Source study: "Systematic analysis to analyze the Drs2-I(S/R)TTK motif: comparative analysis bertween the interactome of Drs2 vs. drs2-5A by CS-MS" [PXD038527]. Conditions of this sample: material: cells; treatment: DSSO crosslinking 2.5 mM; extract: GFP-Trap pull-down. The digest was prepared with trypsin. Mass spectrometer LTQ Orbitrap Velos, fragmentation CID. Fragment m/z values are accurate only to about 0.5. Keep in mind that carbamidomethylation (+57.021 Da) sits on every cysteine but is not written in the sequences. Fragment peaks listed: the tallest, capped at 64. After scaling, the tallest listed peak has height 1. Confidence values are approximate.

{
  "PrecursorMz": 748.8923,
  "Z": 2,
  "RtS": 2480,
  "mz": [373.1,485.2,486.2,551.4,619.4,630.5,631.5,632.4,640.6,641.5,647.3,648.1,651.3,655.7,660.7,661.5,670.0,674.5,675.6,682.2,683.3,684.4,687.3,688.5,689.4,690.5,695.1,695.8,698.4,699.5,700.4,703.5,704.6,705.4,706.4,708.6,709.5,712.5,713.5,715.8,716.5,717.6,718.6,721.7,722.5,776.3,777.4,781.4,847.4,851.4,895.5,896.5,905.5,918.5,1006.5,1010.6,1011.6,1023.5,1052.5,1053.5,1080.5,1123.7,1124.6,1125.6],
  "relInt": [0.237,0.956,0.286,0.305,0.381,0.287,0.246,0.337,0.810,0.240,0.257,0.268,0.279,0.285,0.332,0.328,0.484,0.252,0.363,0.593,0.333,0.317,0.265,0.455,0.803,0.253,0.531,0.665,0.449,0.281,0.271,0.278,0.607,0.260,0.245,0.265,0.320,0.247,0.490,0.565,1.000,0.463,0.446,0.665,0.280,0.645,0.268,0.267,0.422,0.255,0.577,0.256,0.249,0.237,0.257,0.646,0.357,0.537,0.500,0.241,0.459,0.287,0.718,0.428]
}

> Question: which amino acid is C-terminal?
Lysine, i.e. K.

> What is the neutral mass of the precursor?
Mass (neutral) 1495.770 Da, computed as (m/z − 1.00728) × 2.

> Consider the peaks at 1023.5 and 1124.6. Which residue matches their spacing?
For a gap of 101.1, the match is threonine (T), with residue mass 101.0.

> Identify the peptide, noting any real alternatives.
TGTLTQNVMEFKK
Confidence: 0.99

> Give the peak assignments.
551.4  y4
682.2  y5
781.4  y6
895.5  y7
1023.5  y8
1124.6  y9
619.4  y10^2
670.0  y11^2
373.1  b4
1006.5  y8-NH3
918.5  a9
698.4  y12^2 or b7-H2O
683.3  y5 iso1
896.5  y7 iso1
1125.6  y9 iso1